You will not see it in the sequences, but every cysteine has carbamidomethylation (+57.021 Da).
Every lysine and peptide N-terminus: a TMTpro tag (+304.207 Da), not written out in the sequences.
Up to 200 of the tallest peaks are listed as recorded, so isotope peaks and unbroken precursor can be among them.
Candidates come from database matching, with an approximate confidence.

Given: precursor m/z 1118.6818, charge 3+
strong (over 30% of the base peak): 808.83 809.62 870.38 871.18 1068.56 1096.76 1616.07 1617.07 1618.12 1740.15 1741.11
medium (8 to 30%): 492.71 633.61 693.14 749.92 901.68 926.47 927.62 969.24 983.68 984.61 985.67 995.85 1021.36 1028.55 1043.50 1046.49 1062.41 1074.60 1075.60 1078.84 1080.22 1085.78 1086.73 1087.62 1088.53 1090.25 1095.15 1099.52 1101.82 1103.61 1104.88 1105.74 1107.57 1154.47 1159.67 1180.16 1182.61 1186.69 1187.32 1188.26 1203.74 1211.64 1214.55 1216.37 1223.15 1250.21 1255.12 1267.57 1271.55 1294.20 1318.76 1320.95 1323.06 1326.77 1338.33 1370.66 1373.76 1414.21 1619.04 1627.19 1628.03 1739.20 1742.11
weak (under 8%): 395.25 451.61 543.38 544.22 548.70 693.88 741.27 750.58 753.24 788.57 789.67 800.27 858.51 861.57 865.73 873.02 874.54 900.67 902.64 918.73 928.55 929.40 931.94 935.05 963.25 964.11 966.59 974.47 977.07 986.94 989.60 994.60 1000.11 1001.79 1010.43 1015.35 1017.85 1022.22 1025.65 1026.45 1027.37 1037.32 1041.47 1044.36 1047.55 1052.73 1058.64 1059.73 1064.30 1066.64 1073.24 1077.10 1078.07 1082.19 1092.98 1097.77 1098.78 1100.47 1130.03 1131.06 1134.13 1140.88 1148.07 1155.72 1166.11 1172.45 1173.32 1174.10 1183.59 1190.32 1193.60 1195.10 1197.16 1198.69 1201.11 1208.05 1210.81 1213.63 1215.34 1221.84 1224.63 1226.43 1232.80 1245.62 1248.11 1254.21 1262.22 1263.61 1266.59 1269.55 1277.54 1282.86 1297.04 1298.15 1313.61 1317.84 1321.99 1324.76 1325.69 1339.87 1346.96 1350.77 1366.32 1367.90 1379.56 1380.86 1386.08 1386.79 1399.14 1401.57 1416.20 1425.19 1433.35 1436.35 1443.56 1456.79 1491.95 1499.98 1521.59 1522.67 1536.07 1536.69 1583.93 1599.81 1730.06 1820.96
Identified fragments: y7 (983.68), y8 (1096.76), y13 (1616.07), y13²⁺ (808.83), y17²⁺ (1021.36), b5 (788.57), b6 (901.68), b14 (1739.20), b14²⁺ (870.38), b20²⁺ (1186.69), b24²⁺ (1373.76), b8-H2O (1085.78), b6 13C (902.64), y8 13C (1097.77)
Sequence: EAVLAITTPLAIQLPPVLIIGPYGTGK
How sure: 0.90
Modifications: only the fixed ones
Backbone bonds with an ion: 7 of 26
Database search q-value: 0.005
Precursor neutral mass: 3353.024 Da
Order not shown by the fragments: E1-A5, T7-L10, A11-L14, P15-I19, G21-G24, T25-K27

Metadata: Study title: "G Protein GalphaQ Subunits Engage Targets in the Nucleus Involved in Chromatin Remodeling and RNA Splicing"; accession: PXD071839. The sample originates from Homo sapiens. The sample: strain: HEK293A; material: cells; extract: streptavidin pulldown of biotinylated proteins; multiplexed conditions: Galphaq(Q209L)-TurboID, Galphaq(wild type)-TurboID, TurboID-CaaX control. The peptides come from proteins digested with trypsin. Tandem mass spectra were obtained on Orbitrap Fusion by means of CID fragmentation. The fragment scans are low resolution (about ±0.5 m/z).